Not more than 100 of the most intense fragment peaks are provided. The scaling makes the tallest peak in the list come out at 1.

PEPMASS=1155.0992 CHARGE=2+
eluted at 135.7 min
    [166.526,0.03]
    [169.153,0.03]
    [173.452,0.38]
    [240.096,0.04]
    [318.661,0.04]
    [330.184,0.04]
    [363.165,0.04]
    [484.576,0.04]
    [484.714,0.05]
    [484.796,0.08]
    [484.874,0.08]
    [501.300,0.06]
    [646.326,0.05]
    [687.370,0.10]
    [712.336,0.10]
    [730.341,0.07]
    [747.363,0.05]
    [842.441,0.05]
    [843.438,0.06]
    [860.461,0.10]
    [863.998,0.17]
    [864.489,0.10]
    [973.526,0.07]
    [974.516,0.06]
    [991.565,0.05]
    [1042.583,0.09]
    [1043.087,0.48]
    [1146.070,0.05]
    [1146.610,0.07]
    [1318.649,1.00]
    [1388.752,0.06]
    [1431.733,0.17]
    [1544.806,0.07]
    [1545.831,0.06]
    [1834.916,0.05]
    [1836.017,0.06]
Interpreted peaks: {"b3": 363.165, "y5": 501.300, "b6-H2O": 646.326, "y7": 687.370, "b7-H2O": 747.363, "b8-H2O": 860.461, "b9-H2O": 973.526, "b9-NH3": 974.516, "y12": 1318.649, "y13": 1431.733, "y14": 1544.806}
Match: QFSISTTLIPLEYEGESGPIK
Match confidence: fairly high, 90%
Next best: n/a
Theoretical neutral mass: 2308.1838 Da | Mass error: +0.0 ppm | Intensity explained: 43% | Bonds covered: 6 of 20 | Protein match: Elongation factor G (WMQ36_20370, A0ABV1DAC9) | Location: 59-79 | Species: Enterocloster hominis | Observed mass: 2308.184 Da | Residues the ladder does not order: Q1-S3, I4-T7, P10-E14, G15-E16, S17-K21

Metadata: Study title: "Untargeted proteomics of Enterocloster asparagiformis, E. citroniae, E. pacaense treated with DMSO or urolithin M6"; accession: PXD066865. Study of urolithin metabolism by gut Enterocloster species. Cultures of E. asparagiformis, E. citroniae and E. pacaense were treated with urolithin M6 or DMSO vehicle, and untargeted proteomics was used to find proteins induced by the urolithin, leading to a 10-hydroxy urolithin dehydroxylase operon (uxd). Sample conditions: material: cell lysate; treatment: vehicle (DMSO); time: 4 h. The proteins were cleaved with trypsin. MS instrument: Orbitrap Fusion.